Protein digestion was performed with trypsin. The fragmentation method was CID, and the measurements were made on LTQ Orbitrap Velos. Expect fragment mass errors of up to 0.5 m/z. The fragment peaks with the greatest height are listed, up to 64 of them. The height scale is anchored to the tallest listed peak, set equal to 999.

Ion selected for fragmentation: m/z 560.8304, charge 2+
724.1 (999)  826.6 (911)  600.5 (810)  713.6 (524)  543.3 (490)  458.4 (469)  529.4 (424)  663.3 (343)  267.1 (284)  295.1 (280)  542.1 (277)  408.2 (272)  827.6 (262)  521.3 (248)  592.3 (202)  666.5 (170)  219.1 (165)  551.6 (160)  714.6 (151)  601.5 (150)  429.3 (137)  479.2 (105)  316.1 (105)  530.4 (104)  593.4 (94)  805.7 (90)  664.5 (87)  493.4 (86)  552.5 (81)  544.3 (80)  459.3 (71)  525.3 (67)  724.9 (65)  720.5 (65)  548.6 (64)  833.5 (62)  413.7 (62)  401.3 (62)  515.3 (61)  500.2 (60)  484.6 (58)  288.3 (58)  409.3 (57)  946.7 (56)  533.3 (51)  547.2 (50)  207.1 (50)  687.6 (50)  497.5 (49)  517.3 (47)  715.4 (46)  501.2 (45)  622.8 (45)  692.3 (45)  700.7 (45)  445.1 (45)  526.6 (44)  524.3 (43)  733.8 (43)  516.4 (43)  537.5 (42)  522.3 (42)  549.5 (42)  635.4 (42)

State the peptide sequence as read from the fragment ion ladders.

The 2+ precursor ion, m/z 560.8304, has neutral mass 1119.646 Da.

With water plus a proton (19.018) as the starting point, the y ladder from the C-terminus reads:
y2 288.3: +269.3 = perhaps L/I + R (order unknown)
y3 401.3: +113.0 = L/I
y4 458.4: +57.1 = G
y5 529.4: +71.0 = A
y6 600.5: +71.1 = A
y7 713.6: +113.1 = L/I
y8 826.6: +113.0 = L/I
From the final y ion to the whole peptide (MH+): 294.1 = perhaps F + F, or F + M(+15.99), or M + Y, or M(+15.99) + M(+15.99) (order unknown)

b-ion series, N-terminus onward, starting at 1.007 (a proton):
b2 295.1: +294.1 = perhaps F + F, or F + M(+15.99), or M + Y, or M(+15.99) + M(+15.99) (order unknown)
b3 408.2: +113.1 = L/I
b4 521.3: +113.1 = L/I
b5 592.3: +71.0 = A
b6 663.3: +71.0 = A
b7 720.5: +57.2 = G
b8 833.5: +113.0 = L/I
b9 946.7: +113.2 = L/I
From the last b ion up to MH+ less water: 155.9 = R

That gives [294.1]LLAAGLLR; these steps do not settle the rest. L = Leu or Ile.

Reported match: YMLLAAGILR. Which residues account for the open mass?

The gap of 294.1 is YM, calculated 294.104.
Whole peptide: calculated 1119.647 Da, measured 1119.646.

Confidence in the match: confident
Identified fragments: {"267.1": "a2", "288.3": "y2", "295.1": "b2", "401.3": "y3", "408.2": "b3", "409.3": "b3 isotope", "458.4": "y4", "459.3": "y4 isotope", "493.4": "a4", "521.3": "b4", "522.3": "b4 isotope", "529.4": "y5", "530.4": "y5 isotope", "592.3": "b5", "593.4": "b5 isotope", "600.5": "y6", "601.5": "y6 isotope", "635.4": "a6", "663.3": "b6", "664.5": "b6 isotope", "713.6": "y7", "714.6": "y7 isotope", "720.5": "b7", "826.6": "y8", "827.6": "y8 isotope", "833.5": "b8", "946.7": "b9"}